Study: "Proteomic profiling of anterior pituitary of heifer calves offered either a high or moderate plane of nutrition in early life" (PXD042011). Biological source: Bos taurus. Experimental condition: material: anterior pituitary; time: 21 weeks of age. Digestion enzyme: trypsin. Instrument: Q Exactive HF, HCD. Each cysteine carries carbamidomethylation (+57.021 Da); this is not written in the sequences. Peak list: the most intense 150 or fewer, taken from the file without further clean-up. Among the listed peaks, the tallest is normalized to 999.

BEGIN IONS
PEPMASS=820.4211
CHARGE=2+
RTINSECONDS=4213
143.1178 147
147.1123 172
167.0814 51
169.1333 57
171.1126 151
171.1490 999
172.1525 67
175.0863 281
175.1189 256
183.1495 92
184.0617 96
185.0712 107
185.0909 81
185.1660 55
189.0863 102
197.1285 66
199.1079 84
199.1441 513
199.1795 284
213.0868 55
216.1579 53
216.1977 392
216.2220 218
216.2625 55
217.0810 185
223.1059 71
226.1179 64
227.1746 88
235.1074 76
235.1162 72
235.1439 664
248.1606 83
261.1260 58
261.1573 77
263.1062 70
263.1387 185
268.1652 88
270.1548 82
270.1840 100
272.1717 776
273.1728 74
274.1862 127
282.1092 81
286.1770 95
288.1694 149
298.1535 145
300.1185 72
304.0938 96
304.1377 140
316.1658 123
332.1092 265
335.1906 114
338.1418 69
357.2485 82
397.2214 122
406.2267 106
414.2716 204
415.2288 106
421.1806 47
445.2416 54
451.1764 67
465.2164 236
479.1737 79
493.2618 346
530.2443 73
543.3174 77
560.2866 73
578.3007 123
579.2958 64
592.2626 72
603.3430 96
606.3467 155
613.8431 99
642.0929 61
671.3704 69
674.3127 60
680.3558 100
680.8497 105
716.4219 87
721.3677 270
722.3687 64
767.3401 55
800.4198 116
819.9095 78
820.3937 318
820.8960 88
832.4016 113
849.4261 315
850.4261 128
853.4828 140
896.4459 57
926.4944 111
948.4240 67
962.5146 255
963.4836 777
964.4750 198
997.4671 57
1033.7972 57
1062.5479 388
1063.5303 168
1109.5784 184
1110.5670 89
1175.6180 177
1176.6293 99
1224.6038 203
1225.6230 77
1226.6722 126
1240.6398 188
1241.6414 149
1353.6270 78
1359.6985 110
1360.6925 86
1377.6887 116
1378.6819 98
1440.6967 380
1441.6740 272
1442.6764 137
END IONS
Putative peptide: YVW[Oxidation]LVYEQEGPLK
How sure: 90%
Close rivals: n/a
Modifications: oxidation on W3; Molecular formula: C79H114N16O22; Calculated mass: 1638.8294 Da; Share of listed intensity explained: 23%; From protein: Phosphatidylethanolamine-binding protein 1 (PEBP1, P13696); Residues the ladder does not order: Y1-V2, P11-L12
Annotation:
| m/z | ion |
|---|---|
| 147.11 | y1 |
| 235.14 | a2 |
| 263.14 | b2 |
| 268.17 | GPL internal |
| 357.25 | y3 |
| 414.27 | y4 |
| 465.22 | b3 |
| 543.32 | y5 |
| 560.29 | b4-H2O |
| 578.30 | b4 |
| 671.37 | y6 |
| 680.36 | y11-H2O++ |
| 680.85 | y11-NH3++ |
| 800.42 | y7 |
| 963.48 | y8 |
| 1062.55 | y9 |
| 1175.62 | y10 |
| 1176.63 | y10 M+1 |
| 1359.70 | y11-H2O |
| 1360.69 | y11-H2O M+1 |
| 1377.69 | y11 |
| 1378.68 | y11 M+1 |
Further peaks fit a co-eluting peptide: VVSEDFLQDISASTK [z=2] - b2 199.14, y2 248.16, b3 286.18, y3 335.19, y5 493.26, b5 530.24, y6 606.35, y8 849.43, y9 962.51, y10 1109.58, y11 1224.60